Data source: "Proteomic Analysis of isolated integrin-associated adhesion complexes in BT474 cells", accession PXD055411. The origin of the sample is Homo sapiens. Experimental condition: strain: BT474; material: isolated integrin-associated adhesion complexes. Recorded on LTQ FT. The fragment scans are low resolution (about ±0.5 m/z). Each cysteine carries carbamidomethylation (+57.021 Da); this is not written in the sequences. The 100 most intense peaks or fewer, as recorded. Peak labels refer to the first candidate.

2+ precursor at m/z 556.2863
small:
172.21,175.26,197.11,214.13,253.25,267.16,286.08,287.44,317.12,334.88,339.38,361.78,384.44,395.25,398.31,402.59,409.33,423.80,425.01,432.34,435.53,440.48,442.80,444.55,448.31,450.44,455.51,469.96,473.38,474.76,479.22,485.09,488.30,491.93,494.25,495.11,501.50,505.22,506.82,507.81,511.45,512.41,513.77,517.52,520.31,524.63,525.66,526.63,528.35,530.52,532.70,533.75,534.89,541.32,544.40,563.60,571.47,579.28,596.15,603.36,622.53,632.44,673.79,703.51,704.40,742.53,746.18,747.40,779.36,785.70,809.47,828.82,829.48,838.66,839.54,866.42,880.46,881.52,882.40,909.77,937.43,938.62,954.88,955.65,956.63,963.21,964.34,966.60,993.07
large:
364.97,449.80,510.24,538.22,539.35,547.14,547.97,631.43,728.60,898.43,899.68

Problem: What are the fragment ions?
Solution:
175.26,y1 +R
544.40,y6
728.60,y8 +AP(+15.99)
364.97,y8++
785.70,y9 +G
898.43,y10 +P(+15.99)
449.80,y10++
214.13,b2 +GR
384.44,b4 +P(+15.99)G
455.51,b5 +A
809.47,b9
866.42,b10 +G
937.43,b11 +A
881.52,y10-NH3
197.11,b2-NH3
547.14,prec-H2O++
882.40,y10-NH3 iso1
938.62,b11 iso1

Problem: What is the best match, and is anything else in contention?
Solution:
1) GRP(+15.99)GAP(+15.99)GP(+15.99)AGAR | secure, 98%

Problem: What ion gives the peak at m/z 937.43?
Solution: The annotation at m/z 937.43 is b11, which stands for the first 11 residues (GRPGAPGPAGA), charge 1+.

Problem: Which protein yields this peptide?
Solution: Collagen alpha-1(I) chain (COL1A1, P02452), residues 311 to 322.